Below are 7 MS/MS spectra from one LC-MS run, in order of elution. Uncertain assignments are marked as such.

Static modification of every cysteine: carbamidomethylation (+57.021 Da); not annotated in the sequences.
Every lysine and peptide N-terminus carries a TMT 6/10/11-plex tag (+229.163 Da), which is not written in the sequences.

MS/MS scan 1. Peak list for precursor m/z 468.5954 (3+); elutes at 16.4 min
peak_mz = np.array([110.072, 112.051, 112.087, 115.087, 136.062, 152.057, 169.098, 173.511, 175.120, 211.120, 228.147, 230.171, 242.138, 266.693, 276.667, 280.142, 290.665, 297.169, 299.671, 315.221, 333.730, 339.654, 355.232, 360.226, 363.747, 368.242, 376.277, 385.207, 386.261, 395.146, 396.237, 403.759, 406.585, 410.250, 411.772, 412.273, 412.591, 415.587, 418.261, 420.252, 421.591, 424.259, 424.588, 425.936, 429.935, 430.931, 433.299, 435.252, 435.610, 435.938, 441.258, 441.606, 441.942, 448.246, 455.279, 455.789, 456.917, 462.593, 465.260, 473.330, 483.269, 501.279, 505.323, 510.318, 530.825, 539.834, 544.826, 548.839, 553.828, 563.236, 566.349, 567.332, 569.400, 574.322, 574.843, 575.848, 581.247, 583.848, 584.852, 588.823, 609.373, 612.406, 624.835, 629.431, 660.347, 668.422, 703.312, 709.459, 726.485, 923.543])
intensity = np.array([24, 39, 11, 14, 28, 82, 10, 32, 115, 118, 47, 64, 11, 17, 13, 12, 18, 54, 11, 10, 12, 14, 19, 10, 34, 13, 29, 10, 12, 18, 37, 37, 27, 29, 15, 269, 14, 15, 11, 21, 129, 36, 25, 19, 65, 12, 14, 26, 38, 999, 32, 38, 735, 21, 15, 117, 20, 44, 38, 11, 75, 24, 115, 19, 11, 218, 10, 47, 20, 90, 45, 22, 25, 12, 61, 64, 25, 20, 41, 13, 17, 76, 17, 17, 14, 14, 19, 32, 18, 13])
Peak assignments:
112.087 → imm. R-NH3
175.120 → y1
230.171 → tag ion
266.693 → y2²⁺
315.221 → y3²⁺
355.232 → y4-NH3²⁺
363.747 → y4²⁺
403.759 → y5-NH3²⁺
412.273 → y5²⁺
435.938 → precursor-H3PO4³⁺
455.789 → y6²⁺
462.593 → precursor-H2O³⁺
566.349 → b7-H3PO4²⁺
612.406 → y3-NH3
629.431 → y3
709.459 → y4-NH3
726.485 → y4
Best match: S[Phospho]PSPPPKR (confidence 0.90)
Calculated monoisotopic mass: 1402.7739 Da | Explained intensity: 38% | Organism: Homo sapiens | Neutral mass: 1402.764 Da | Residues whose order the peaks leave open: S1-P2

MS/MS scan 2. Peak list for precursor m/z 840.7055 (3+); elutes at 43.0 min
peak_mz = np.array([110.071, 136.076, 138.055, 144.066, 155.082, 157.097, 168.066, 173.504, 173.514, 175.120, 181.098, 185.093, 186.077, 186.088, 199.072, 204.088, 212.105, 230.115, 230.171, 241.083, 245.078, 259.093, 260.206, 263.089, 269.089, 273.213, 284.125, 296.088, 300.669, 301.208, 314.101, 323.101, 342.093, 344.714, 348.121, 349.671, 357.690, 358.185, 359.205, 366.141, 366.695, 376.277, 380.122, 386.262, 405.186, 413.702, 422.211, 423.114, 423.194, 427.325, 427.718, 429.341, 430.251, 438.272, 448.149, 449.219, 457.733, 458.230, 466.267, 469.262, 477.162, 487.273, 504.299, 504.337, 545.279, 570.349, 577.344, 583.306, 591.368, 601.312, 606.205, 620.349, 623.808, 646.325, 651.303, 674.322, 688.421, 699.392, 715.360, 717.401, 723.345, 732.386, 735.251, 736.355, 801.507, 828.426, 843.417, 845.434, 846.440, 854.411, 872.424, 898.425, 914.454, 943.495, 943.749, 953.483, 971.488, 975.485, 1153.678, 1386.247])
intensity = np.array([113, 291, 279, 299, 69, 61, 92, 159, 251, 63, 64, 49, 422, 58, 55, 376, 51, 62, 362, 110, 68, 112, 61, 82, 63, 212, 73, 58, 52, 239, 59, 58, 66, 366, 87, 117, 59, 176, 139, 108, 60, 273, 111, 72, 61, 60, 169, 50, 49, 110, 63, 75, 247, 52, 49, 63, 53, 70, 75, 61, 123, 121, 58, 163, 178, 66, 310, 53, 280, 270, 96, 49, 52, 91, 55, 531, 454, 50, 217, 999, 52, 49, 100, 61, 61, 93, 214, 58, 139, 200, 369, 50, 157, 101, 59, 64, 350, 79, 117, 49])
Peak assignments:
136.076 → imm. Y
230.171 → tag ion
245.078 → y2-H2O
263.089 → y2
359.205 → y4²⁺
545.279 → b3
570.349 → int(PKD)
620.349 → y3
646.325 → a4
674.322 → b4
699.392 → y4-H2O
717.401 → y4
828.426 → y5-H2O
846.440 → y5
854.411 → b6-H2O
872.424 → b6
943.495 → a7
953.483 → b7-H2O
971.488 → b7
975.485 → y6
Best match: EGEEPTVY[Phospho]SDEEEPKDE (confidence 0.60); EGEEPTVYS[Phospho]DEEEPKDE (confidence 0.35)
Organism: Homo sapiens | Neutral mass: 2519.095 Da

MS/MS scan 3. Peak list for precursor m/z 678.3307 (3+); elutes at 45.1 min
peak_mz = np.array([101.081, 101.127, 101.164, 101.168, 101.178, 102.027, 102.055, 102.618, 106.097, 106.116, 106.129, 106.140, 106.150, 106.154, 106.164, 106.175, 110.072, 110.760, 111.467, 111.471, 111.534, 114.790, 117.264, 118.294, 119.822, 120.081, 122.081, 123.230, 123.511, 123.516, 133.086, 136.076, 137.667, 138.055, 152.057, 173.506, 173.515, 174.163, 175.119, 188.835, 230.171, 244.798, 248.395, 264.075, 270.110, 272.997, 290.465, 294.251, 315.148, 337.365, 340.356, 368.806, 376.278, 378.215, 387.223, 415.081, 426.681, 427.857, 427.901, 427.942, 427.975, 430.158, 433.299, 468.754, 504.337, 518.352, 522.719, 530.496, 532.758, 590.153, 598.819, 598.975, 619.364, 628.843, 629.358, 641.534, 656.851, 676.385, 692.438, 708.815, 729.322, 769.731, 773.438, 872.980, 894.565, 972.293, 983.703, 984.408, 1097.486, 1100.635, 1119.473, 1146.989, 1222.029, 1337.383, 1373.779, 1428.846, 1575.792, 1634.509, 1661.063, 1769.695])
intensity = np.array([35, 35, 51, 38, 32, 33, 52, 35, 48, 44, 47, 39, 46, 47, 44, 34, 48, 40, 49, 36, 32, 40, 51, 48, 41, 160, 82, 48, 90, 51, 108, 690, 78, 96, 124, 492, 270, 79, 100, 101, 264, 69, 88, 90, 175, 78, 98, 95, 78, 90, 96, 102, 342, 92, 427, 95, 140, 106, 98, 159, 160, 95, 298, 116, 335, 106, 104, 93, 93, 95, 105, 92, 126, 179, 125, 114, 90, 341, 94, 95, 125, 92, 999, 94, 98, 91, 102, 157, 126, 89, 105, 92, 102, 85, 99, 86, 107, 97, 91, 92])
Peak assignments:
136.076 → imm. Y
230.171 → tag ion
270.110 → int(PGD)
376.278 → y1
378.215 → y6-H2O²⁺
387.223 → y6²⁺
433.299 → y2
468.754 → y7²⁺
504.337 → y3
619.364 → y4
676.385 → y5
773.438 → y6
Best match: SASDVT[Phospho]NIYPGDAGK (confidence 0.60); SAS[Phospho]DVTNIYPGDAGK (confidence 0.25); SASDVTNIY[Phospho]PGDAGK (confidence 0.05)
Organism: Homo sapiens | Neutral mass: 2031.970 Da

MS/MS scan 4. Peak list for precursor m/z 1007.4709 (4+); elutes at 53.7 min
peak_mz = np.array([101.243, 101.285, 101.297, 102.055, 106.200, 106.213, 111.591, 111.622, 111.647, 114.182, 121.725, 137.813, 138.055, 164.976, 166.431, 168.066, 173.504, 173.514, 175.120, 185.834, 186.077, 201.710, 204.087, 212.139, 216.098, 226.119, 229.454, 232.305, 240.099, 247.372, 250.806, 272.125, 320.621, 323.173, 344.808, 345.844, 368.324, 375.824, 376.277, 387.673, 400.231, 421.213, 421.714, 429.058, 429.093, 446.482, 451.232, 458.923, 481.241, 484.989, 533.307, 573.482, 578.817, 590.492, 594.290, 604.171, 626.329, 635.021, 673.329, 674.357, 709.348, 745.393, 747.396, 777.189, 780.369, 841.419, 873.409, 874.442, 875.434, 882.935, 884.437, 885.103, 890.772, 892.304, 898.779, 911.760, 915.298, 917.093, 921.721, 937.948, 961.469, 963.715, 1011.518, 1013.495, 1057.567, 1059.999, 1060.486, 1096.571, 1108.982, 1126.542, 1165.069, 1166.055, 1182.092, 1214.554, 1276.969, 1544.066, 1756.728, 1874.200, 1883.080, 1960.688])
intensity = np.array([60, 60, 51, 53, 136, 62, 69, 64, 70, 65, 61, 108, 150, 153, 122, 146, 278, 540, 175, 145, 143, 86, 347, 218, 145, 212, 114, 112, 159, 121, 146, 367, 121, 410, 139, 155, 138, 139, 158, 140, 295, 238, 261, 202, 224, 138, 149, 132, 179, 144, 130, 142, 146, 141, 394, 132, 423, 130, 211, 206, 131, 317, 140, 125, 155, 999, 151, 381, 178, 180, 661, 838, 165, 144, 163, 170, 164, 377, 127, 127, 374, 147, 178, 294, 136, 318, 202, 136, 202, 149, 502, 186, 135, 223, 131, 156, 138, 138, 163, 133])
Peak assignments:
102.055 → imm. E
175.120 → y1
421.213 → y8²⁺
421.714 → y8²⁺ 13C
673.329 → y6
674.357 → b4
745.393 → b5
841.419 → y8
874.442 → b6
961.469 → b7
1011.518 → y10
1126.542 → y11
Best match: VSEEAESQQQWDT[Phospho]SKGEQVSQN[Deamidated]GLPAEQGSPR at M+1 (confidence 0.60)
Neutral mass: 4025.854 Da (M+1 peak)

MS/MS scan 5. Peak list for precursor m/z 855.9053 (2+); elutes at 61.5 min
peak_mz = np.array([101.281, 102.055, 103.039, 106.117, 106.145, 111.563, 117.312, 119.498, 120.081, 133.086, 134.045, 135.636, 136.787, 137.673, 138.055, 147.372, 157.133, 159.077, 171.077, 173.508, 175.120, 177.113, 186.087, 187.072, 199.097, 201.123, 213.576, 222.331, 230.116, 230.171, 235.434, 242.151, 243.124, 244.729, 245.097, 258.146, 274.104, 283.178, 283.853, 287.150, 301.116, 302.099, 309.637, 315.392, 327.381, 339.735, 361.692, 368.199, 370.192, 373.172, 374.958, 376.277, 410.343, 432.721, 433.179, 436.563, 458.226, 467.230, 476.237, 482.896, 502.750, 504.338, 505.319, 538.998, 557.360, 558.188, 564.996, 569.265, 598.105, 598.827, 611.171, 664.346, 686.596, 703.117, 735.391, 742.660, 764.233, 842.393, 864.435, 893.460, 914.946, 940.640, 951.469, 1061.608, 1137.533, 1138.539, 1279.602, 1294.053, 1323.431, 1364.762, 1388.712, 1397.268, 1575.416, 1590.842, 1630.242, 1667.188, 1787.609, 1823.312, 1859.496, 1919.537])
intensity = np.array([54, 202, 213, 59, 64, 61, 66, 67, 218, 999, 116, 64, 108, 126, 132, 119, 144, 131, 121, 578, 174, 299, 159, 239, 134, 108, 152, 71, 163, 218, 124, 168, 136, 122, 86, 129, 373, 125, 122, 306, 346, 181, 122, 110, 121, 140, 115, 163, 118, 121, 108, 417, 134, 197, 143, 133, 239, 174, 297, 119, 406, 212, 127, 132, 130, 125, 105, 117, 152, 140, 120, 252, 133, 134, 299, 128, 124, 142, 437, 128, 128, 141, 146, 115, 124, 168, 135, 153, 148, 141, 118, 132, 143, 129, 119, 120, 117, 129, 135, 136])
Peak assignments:
102.055 → imm. E
120.081 → imm. F
134.045 → y1
230.171 → tag ion
301.116 → y3-H2O
302.099 → y3-NH3
664.346 → b4
735.391 → b5
864.435 → b6
951.469 → b7
1137.533 → b9
1138.539 → b9 13C
1279.602 → b11
Best match: GTEFAESADAALQGD (confidence 0.90)
Calculated monoisotopic mass: 1709.7947 Da | Explained intensity: 17% | Organism: Homo sapiens | Neutral mass: 1709.796 Da | Residues whose order the peaks leave open: G1-F4, A8-D9, L12-G14

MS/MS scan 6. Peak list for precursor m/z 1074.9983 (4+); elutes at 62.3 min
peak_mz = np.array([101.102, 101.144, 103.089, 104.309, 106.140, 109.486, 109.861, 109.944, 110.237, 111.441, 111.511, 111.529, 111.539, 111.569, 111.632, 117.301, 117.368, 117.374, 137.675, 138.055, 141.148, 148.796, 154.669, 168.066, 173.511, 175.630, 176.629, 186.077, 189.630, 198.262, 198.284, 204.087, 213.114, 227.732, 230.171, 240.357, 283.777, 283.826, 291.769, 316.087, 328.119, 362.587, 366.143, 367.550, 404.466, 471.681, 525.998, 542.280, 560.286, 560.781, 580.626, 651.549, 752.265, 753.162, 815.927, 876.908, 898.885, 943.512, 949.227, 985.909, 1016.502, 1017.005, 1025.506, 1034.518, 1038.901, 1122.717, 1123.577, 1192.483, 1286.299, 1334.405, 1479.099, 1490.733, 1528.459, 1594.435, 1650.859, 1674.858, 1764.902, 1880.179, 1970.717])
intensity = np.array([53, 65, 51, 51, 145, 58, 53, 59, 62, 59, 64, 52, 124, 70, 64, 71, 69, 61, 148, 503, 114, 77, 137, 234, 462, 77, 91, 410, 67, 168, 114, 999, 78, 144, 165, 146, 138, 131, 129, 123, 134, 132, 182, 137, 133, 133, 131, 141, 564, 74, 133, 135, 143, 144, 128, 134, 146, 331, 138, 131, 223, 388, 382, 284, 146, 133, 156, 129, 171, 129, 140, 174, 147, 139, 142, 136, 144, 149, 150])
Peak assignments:
230.171 → tag ion
366.143 → y5²⁺
876.908 → b13²⁺
1490.733 → b11
Best match: VGPDTERIYDDDFFQNLDGVANALDNVDARMYM[Oxidation]DR at M+1 (confidence 0.25); VGPDTERIYDDDFFQNLDGVANALDNVDARM[Oxidation]YMDR at M+1 (confidence 0.15); VGPDTERIYDDDFFQNLDGVANALDN[Deamidated]VDARM[Oxidation]YMDR (confidence 0.05); VGPDTERIYDDDFFQN[Deamidated]LDGVANALDNVDARM[Oxidation]YMDR (confidence 0.05)
Neutral mass: 4295.964 Da (M+1 peak)

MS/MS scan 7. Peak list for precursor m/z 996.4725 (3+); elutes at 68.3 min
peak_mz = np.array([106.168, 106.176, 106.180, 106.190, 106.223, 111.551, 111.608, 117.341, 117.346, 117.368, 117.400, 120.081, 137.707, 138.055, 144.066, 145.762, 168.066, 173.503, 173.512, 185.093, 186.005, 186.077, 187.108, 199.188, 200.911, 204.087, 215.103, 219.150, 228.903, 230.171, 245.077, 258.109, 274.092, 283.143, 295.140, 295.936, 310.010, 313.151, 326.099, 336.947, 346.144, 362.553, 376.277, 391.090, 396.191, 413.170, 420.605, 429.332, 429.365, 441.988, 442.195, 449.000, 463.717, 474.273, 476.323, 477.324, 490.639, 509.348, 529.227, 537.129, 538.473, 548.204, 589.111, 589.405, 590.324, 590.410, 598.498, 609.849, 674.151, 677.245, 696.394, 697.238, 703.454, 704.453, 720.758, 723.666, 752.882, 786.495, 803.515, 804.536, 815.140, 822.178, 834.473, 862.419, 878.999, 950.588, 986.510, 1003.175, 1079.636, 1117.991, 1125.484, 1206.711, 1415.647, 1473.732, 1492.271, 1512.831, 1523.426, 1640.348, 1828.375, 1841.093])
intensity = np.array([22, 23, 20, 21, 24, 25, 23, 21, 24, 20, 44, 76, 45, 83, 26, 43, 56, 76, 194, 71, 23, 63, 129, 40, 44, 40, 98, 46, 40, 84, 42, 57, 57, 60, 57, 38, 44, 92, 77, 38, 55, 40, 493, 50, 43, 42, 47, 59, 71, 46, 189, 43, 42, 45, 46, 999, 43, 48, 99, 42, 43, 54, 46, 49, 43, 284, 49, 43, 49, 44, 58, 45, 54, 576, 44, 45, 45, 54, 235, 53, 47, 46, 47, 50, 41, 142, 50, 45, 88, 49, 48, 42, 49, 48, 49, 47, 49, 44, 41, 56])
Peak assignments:
120.081 → imm. F
230.171 → tag ion
295.140 → int(PSQ-H2O)
313.151 → int(PSQ)
376.277 → y1
442.195 → int(PSQE)
474.273 → int(FVNI)
477.324 → y2
590.410 → y3
696.394 → y10²⁺
704.453 → y4
786.495 → y5-NH3
803.515 → y5
950.588 → y6
1079.636 → y7
Best match: MSDETNNEETESPSQEFVNITK (confidence 0.90)
Calculated monoisotopic mass: 2986.4119 Da | Explained intensity: 45% | Organism: Homo sapiens | Neutral mass: 2986.396 Da | Residues whose order the peaks leave open: M1-S12, P13-Q15

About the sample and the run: Species: Homo sapiens. Phosphoproteomic comparison of non-functioning pituitary neuroendocrine tumours grouped as non-invasive/non-recurrent, invasive and recurrent, aiming to find phosphorylation markers of recurrence after surgery. Tumour lysates were pooled per subgroup, TMT 4-plex labelled, combined, fractionated into 12 fractions and each fraction run in duplicate. Sample details: material: pituitary tumour tissue; clinical group: non-functioning pituitary tumour; extract: TiO2 phosphopeptide enrichment; tmt channels: non-invasive/non-recurrent (126), invasive (127, 129), recurrent (130); fraction: bRPLC fraction 5. The digesting enzyme was trypsin. Spectra were recorded on LTQ Orbitrap using HCD fragmentation.